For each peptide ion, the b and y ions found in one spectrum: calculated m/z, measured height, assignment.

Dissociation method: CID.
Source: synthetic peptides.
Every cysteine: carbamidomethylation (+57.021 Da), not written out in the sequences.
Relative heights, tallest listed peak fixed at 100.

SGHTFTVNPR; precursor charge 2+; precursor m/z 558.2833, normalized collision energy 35
175.119 1 y1
265.622 1 b5++
272.172 10 y2
282.120 15 b3
293.669 1 y5++
316.145 1 b6++
365.680 4 b7++
367.203 1 y6++
383.167 18 b4
386.215 15 y3
417.727 1 y7++
422.701 1 b8++
485.283 13 y4
486.257 100 y8++
514.767 4 y9++
530.236 13 b5
586.331 40 y5
631.283 5 b6
730.352 7 b7
733.399 66 y6
834.447 69 y7
844.395 14 b8
941.448 1 b9
971.506 1 y8
1028.527 1 y9

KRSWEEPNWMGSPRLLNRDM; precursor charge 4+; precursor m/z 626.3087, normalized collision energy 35
186.776 1 b4+++
211.097 1 y3++
265.085 1 y2
268.118 1 y4++
272.805 1 b6+++
285.203 1 b2
305.156 1 b7+++
306.504 1 y7+++
338.855 1 y8+++
343.170 1 b8+++
344.182 2 b5++
372.235 1 b3
381.202 2 y6++
386.873 1 y10+++
405.196 1 b9+++
408.704 7 b6++
421.186 1 y3
430.553 1 y11+++
448.877 2 b10+++
457.230 10 b7++
459.253 1 y7++
492.580 4 y12+++
496.894 3 b12+++
507.779 6 y8++
514.251 16 b8++
529.245 4 b13+++
530.594 3 y13+++
535.229 3 y4
551.295 8 y9++
558.315 5 b4
562.945 72 y14+++
579.806 100 y10++
581.279 22 b14+++
607.291 19 b9++
618.974 2 b15+++
645.326 76 y11++
648.313 2 y5
648.973 1 y16+++
656.668 2 b16+++
672.811 13 b10++
687.357 9 b5
694.683 2 b17+++
701.322 1 b11++
711.000 2 y17+++
738.366 75 y12++
744.838 2 b12++
746.716 2 b18+++
761.397 3 y6
785.059 2 b19+++
793.364 2 b13++
795.387 28 y13++
816.400 43 b6
843.914 52 y14++
871.415 1 b14++
908.435 4 y15++
913.453 1 b7
917.499 1 y7
972.956 1 y16++
984.499 1 b16++
1014.551 1 y8
1027.496 4 b8
1041.521 1 b17++
1101.583 1 y9
1109.512 1 y18++
1119.571 1 b18++
1158.605 1 y10
1177.085 1 b19++
1187.563 1 y19++
1213.575 1 b9

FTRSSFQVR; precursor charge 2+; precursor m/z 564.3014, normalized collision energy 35
175.119 21 y1
249.123 9 b2
274.187 7 y2
275.161 1 y4++
290.148 1 b5++
362.193 1 y6++
363.682 4 b6++
402.246 9 y3
405.224 23 b3
427.711 5 b7++
440.243 17 y7++
477.246 4 b8++
490.767 12 y8++
492.257 7 b4
549.314 39 y4
579.289 7 b5
636.346 29 y5
723.378 100 y6
726.357 20 b6
854.416 55 b7
879.480 1 y7
953.484 51 b8
980.527 2 y8

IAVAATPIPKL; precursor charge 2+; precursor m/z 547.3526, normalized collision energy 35
185.128 17 b2
260.197 4 y2
284.197 16 b3
355.234 13 b4
357.250 100 y3
370.239 1 y7++
426.271 24 b5
455.292 33 y9++
470.334 7 y4
481.805 42 b10++
527.319 18 b6
567.386 35 y5
624.372 2 b7
668.434 34 y6
737.456 76 b8
739.471 32 y7
810.508 32 y8
834.508 7 b9
909.577 28 y9
962.603 15 b10
980.614 3 y10

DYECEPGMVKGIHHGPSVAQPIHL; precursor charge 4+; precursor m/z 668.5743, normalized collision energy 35
240.152 1 y4++
269.161 3 y2
279.098 9 b2
304.182 1 y5++
339.700 1 y6++
382.245 1 y3
389.235 1 y7++
408.140 5 b3
432.751 1 y8++
469.261 1 y13+++
479.298 5 y4
481.277 1 y9++
488.269 1 y14+++
506.223 1 b13+++
530.967 2 y15+++
563.990 2 y16+++
568.171 3 b4
570.917 1 b15+++
578.317 4 y11++
603.268 4 b16+++
605.249 1 b10++
607.356 2 y5
626.677 2 y18+++
632.279 2 b17+++
646.847 3 y12++
659.028 18 y19+++
678.393 2 y6
690.302 1 b12++
697.213 5 b5
702.042 17 y20+++
731.899 6 y14++
758.832 1 b13++
764.018 2 b21+++
777.462 1 y7
794.266 2 b6
795.947 1 y15++
798.400 100 y22+++
827.361 2 b14++
845.481 1 y16++
847.398 1 b23+++
851.288 1 b7
852.754 1 y23+++
864.494 1 y8
904.398 1 b16++
911.001 1 y17++
939.512 1 y18++
947.914 1 b17++
961.547 1 y9
982.328 1 b8
988.038 4 y19++
997.448 1 b18++
1018.568 1 y10
1032.967 1 b19++
1052.560 1 y20++
1081.396 1 b9
1096.996 1 b20++
1132.575 1 y21++
1145.523 1 b21++
1155.627 1 y11
1209.491 1 b10
1379.597 1 b12
1516.656 1 b13

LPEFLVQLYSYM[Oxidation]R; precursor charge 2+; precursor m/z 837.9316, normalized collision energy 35
322.154 4 y2
340.187 6 b3
485.218 13 y3
487.255 22 b4
572.250 83 y4
594.808 1 y9++
600.339 24 b5
668.342 1 y10++
699.408 40 b6
732.863 2 y11++
735.313 83 y5
781.390 31 y12++
827.466 25 b7
848.397 37 y6
940.550 36 b8
976.456 100 y7
1075.524 77 y8
1103.614 38 b9
1188.608 29 y9
1190.646 4 b10
1335.677 19 y10
1353.709 3 b11
1464.719 10 y11
1500.744 3 b12
1561.772 1 y12

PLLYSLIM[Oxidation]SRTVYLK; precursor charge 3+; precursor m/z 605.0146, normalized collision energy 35
211.144 11 b2
212.134 2 y3++
260.197 2 y2
312.192 1 y5++
324.228 8 b3
390.242 4 y6++
423.260 3 y3
433.758 1 y7++
487.292 7 b4
507.276 4 y8++
522.329 12 y4
563.818 12 y9++
574.324 14 b5
595.834 75 b10++
620.360 6 y10++
623.376 3 y5
646.358 4 b11++
663.876 22 y11++
687.408 3 b6
745.408 49 y12++
777.423 21 b13++
779.477 5 y6
800.492 9 b7
801.950 100 y13++
858.492 21 y14++
866.509 2 y7
947.527 4 b8
1013.545 1 y8
1034.559 1 b9
1126.629 1 y9
1190.660 1 b10
1239.713 1 y10
1291.708 1 b11
1326.745 1 y11
1390.776 1 b12

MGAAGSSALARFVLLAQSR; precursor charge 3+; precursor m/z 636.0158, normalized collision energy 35
189.069 3 b2
231.127 1 y4++
260.106 20 b3
262.151 5 y2
331.143 11 b4
344.211 3 y6++
388.165 3 b5
390.210 14 y3
461.247 36 y4
467.279 1 y8++
475.197 3 b6
487.248 15 b11++
545.330 10 y9++
560.782 17 b12++
562.229 5 b7
574.331 42 y5
580.849 16 y10++
610.316 64 b13++
637.391 1 y11++
666.858 43 b14++
672.909 19 y12++
687.415 58 y6
716.425 34 y13++
723.400 35 b15++
746.350 4 b9
758.919 14 b16++
759.941 33 y14++
786.483 13 y7
817.387 4 b10
822.948 16 b17++
888.000 100 y18++
933.552 6 y8
973.488 1 b11
1089.653 1 y9
1120.557 2 b12
1160.690 1 y10
1219.625 2 b13
1332.709 1 b14

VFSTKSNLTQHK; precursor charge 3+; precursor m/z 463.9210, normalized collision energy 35
147.113 1 y1
247.144 15 b2
257.143 1 y4++
284.172 1 y2
334.176 1 b3
382.701 1 b7++
412.230 1 y3
414.222 1 y7++
435.224 1 b4
439.243 1 b8++
478.270 1 y8++
513.278 3 y4
528.793 4 y9++
563.319 14 b5
572.309 100 y10++
622.325 2 b11++
626.362 1 y5
645.844 36 y11++
650.351 1 b6
740.405 1 y6
764.394 1 b7
827.437 1 y7
877.478 1 b8
955.532 1 y8
1106.584 1 b10

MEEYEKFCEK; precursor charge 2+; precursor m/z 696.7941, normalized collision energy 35
261.090 28 b2
276.155 7 y2
356.178 4 y5++
390.133 33 b3
405.671 3 b6++
436.186 32 y3
479.205 1 b7++
502.231 16 y7++
553.196 10 b4
559.220 9 b8++
566.753 100 y8++
583.254 92 y4
623.741 9 b9++
631.274 44 y9++
682.239 34 b5
711.349 60 y5
810.334 8 b6
840.392 58 y6
957.402 19 b7
1003.455 85 y7
1117.433 9 b8
1132.498 72 y8
1246.475 28 b9
1261.541 16 y9

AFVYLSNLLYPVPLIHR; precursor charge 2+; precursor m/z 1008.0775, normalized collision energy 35
312.178 2 y2
318.181 1 b3
425.262 7 y3
481.245 2 b4
538.346 1 y4
594.329 3 b5
635.399 33 y5
681.361 1 b6
711.417 3 y12++
734.467 3 y6
767.959 2 y13++
795.404 3 b7
831.520 100 y7
849.490 2 y14++
899.025 4 y15++
908.488 18 b8
921.022 1 b16++
972.559 2 y16++
994.583 57 y8
1021.572 9 b9
1107.667 35 y9
1184.635 17 b10
1220.751 8 y10
1281.688 1 b11
1334.794 6 y11
1380.756 5 b12
1421.826 12 y12
1477.809 1 b13
1534.910 2 y13
1590.893 2 b14
1697.974 1 y14
1703.977 2 b15
1841.036 3 b16

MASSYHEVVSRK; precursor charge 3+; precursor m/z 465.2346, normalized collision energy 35
147.113 1 y1
195.627 1 y3++
203.085 10 b2
245.161 1 y4++
290.117 1 b3
294.695 1 y5++
303.214 1 y2
339.139 1 b6++
359.216 1 y6++
377.149 1 b4
390.246 1 y3
403.661 1 b7++
427.746 2 y7++
489.314 3 y4
509.277 3 y8++
546.245 1 b10++
552.793 6 y9++
588.383 3 y5
596.309 84 y10++
624.296 2 b11++
631.828 100 y11++
677.271 1 b6
717.425 1 y6
806.314 1 b7
854.484 1 y7
905.382 1 b8
1004.451 1 b9
1104.580 1 y9

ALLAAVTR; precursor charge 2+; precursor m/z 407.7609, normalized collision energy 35
175.119 3 y1
185.128 44 b2
259.158 1 y5++
276.167 12 y2
298.213 35 b3
315.700 38 y6++
369.250 33 b4
372.242 2 y7++
375.235 27 y3
440.287 22 b5
446.272 50 y4
517.309 65 y5
539.355 9 b6
630.393 100 y6
640.403 4 b7
743.477 1 y7

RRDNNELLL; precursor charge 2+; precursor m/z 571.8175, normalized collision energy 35
245.186 7 y2
271.643 7 b4++
313.210 10 b2
328.665 15 b5++
358.270 11 y3
393.186 100 b6++
428.236 20 b3
449.728 87 b7++
487.313 1 y4
493.767 2 y8++
506.270 88 b8++
542.279 5 b4
601.356 1 y5
656.322 2 b5
715.398 3 y6
785.365 1 b6
830.425 1 y7
898.449 3 b7
986.527 2 y8
1011.533 1 b8